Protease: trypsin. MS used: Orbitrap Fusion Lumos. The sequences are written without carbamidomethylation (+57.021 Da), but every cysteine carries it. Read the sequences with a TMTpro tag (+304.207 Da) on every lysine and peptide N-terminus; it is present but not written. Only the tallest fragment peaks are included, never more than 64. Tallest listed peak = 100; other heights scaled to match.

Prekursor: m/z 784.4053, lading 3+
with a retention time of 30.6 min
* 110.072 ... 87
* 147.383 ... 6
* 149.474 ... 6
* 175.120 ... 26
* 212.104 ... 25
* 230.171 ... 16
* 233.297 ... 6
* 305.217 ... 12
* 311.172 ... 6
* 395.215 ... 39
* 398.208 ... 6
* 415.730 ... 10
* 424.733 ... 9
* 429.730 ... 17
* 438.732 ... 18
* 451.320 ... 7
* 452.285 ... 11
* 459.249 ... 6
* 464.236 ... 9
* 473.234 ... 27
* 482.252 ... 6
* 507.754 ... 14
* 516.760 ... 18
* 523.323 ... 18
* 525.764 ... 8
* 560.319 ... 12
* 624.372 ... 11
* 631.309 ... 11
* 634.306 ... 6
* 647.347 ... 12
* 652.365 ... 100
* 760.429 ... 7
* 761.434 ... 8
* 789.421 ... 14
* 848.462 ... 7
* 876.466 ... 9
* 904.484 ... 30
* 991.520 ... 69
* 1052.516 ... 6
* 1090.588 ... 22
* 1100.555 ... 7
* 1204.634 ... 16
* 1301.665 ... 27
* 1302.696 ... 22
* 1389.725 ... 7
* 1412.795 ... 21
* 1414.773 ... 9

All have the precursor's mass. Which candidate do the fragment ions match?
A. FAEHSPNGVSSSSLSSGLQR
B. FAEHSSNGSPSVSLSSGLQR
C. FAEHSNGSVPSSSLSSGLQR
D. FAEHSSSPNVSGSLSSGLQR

D

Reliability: firm, 99%
Fragment ions: 110.07 [Imm-H]; 175.12 [y1]; 212.10 [internal-PN]; 305.22 [cleaved tag]; 311.17 [internal-PNV]; 395.22 [b4(2+)]; 398.21 [internal-SPNV]; 415.73 [y8-NH3(2+)]; 429.73 [b5-H2O(2+)]; 438.73 [b5(2+)]; 452.29 [b1]; 473.23 [b6-H2O(2+)]; 482.25 [b6(2+)]; 516.76 [b7-H2O(2+)]; 523.32 [b2]; 525.76 [b7(2+)]; 560.32 [y5]; 624.37 [a3]; 631.31 [b9(2+)]; 647.35 [y6]; 652.37 [b3]; 760.43 [y7]; 761.43 [a4]; 789.42 [b4]; 848.46 [a5]; 876.47 [b5]; 904.48 [y9]; 991.52 [y10]; 1090.59 [y11]; 1204.63 [y12]; 1301.67 [y13]